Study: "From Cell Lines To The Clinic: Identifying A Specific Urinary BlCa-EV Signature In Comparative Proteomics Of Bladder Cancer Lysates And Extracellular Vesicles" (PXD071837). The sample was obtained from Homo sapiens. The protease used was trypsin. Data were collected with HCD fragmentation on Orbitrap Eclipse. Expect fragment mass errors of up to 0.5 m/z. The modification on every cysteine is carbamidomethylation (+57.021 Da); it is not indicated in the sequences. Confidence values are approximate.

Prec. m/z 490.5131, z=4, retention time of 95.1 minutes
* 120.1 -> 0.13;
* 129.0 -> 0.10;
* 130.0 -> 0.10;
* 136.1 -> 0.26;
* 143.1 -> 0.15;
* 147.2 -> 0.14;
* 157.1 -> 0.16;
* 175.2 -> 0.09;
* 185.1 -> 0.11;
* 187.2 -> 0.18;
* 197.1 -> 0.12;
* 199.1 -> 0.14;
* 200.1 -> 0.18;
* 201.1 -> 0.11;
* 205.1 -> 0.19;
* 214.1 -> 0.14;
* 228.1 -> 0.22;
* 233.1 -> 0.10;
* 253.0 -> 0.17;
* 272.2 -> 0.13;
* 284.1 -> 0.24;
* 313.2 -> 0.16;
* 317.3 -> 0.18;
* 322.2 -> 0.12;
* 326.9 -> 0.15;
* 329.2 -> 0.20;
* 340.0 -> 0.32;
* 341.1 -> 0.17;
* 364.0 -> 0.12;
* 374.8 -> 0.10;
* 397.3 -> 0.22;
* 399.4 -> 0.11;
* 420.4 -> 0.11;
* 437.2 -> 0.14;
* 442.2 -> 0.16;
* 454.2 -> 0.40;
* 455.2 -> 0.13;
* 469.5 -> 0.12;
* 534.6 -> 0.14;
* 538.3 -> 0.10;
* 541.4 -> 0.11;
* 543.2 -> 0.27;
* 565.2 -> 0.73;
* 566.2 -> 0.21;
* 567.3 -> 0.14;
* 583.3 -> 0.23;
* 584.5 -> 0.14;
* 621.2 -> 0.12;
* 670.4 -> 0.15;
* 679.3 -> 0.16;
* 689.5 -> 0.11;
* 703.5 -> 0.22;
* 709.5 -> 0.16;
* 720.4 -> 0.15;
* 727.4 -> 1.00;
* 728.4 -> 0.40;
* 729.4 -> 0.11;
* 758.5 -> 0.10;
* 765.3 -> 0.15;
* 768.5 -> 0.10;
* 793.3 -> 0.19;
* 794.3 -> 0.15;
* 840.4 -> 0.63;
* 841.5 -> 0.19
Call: DHSPQLDVNLLGSSVIHK, 99%
Share of listed intensity explained: 43%
Bond coverage: 11 of 17
From protein: Actin filament-associated protein 1-like 2 (AFAP1L2, Q8N4X5)
Position in protein: 211-228
Order not shown by the fragments: D1-H2, L6-D7, V8-L10, S14-I16
Interpreted peaks: {"727.4": "y7", "565.2": "b5", "840.4": "y8", "728.4": "y7 iso1", "340.0": "b3", "284.1": "y2", "583.3": "y5", "397.3": "y3 or b7^2", "566.2": "b5 iso1", "793.3": "b7", "841.5": "y8 iso1", "253.0": "b2", "765.3": "a7", "670.4": "y6", "437.2": "b4", "147.2": "y1", "129.0": "y1-18"}